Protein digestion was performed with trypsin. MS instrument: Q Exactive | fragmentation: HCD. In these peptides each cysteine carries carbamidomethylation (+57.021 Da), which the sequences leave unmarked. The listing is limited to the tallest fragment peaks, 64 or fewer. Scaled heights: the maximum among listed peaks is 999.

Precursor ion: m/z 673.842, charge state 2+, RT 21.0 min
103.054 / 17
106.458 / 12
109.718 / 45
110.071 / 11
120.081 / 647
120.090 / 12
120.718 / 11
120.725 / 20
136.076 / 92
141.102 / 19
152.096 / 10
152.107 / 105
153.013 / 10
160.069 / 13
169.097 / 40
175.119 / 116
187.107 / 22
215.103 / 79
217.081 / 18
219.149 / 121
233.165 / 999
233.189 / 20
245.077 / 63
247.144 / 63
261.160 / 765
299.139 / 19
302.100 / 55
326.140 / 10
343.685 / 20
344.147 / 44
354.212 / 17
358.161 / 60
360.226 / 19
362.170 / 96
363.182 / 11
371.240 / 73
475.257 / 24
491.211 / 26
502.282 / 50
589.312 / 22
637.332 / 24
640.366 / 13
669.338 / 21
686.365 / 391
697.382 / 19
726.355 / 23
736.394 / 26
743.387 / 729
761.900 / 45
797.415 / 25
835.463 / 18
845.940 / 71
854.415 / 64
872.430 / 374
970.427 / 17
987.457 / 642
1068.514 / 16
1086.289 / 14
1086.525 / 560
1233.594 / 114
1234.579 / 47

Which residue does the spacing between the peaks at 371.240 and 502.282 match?
Taking the difference yields 131.042, in agreement with methionine (M), residue mass 131.040.

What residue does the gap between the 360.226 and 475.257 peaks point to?
Observed 115.031, residue mass 115.027, matched to aspartate (D).

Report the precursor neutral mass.
It comes to 1345.669 Da, via (m/z − 1.00728) × 2.

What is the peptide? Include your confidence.
IFVDEGPSMK(+68.03)R (firm, 99%)

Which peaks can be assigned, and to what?
120.081 immonium F; 175.119 y1; 187.107 int(VD-CO); 215.103 int(VD); 217.081 int(DE-CO); 219.149 int(FV-CO); 233.165 a2; 245.077 int(DE); 247.144 int(FV); 261.160 b2; 302.100 int(DEG); 343.685 y5^2+; 344.147 int(VDE); 354.212 y2-NH3; 360.226 b3; 362.170 int(FVD); 371.240 y2; 475.257 b4; 491.211 int(FVDE); 502.282 y3; 589.312 y4; 669.338 y5-NH3; 686.365 y5; 726.355 y6-NH3; 743.387 y6; 854.415 y7-H2O; 872.430 y7; 970.427 y8-NH3; 987.457 y8; 1068.514 y9-H2O; 1086.525 y9; 1233.594 y10

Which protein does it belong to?
Large ribosomal subunit protein uL22 (rplV, P61177), residues 74 to 84.

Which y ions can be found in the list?
y1, y2, y3, y4, y5, y6, y7, y8, y9 and y10.